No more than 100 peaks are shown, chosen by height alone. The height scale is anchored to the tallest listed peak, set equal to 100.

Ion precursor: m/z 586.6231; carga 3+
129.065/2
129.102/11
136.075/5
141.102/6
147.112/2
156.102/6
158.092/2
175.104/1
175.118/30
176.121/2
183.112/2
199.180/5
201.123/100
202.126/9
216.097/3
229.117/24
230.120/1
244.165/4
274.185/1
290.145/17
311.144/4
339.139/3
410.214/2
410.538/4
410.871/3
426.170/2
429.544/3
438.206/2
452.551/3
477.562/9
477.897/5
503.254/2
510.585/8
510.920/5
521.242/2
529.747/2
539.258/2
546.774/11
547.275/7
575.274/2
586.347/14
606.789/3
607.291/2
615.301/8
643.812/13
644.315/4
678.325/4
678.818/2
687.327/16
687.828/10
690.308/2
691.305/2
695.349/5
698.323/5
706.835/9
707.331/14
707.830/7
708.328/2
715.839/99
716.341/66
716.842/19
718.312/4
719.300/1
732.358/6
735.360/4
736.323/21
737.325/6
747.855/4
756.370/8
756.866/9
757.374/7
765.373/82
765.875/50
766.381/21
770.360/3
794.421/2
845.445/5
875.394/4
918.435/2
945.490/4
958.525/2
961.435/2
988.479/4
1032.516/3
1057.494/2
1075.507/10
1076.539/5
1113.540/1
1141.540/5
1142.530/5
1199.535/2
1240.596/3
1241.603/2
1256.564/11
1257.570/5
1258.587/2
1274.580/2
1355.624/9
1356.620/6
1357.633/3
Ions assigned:
mz,ion
175.118,y1
290.145,y2
736.323,y6
503.254,y8++
546.774,y9++
615.301,y10++
643.812,y11++
687.327,y12++
715.839,y13++
477.562,y13+++
765.373,y14++
510.585,y14+++
229.117,b2
158.092,y1-NH3
718.312,y6-H2O
719.300,y6-NH3
875.394,y7-NH3
438.206,y7-NH3++
988.479,y8-NH3
1075.507,y9-NH3
606.789,y10-NH3++
678.325,y12-H2O++
678.818,y12-NH3++
706.835,y13-H2O++
707.331,y13-NH3++
756.370,y14-H2O++
756.866,y14-NH3++
201.123,a2
339.139,int. GSGH
136.075,immonium Y
176.121,y1 isotope
202.126,a2 isotope
230.120,b2 isotope
477.897,y13+++ isotope
510.920,y14+++ isotope
547.275,y9++ isotope
607.291,y10-NH3++ isotope
644.315,y11++ isotope
687.828,y12++ isotope
707.830,y13-NH3++ isotope
708.328,y13-NH3++ 2nd isotope
716.341,y13++ isotope
716.842,y13++ 2nd isotope
737.325,y6 isotope
757.374,y14-NH3++ isotope
765.875,y14++ isotope
766.381,y14++ 2nd isotope
Assignment: DIVGSGHSIRPGYEDR
Chance of being right: 99%
Other possibilities: none
Modified residues: none | Error: -1.0 ppm | Share of listed intensity explained: 79% | Bonds covered: 10 of 15 | From protein: Uncharacterized protein (MEDL_11222, A0A8S3QT49) | Neutral mass: 1756.847 Da | Order not fixed by the main ion series: D1-I2, I9-R10, P11-E14

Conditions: Material from Mytilus edulis was analysed. The sample: material: digestive gland mitochondria; extract: phosphoprotein enrichment; treatment: normoxic control. Digestion of the proteins employed trypsin. The measurements were made on Q Exactive.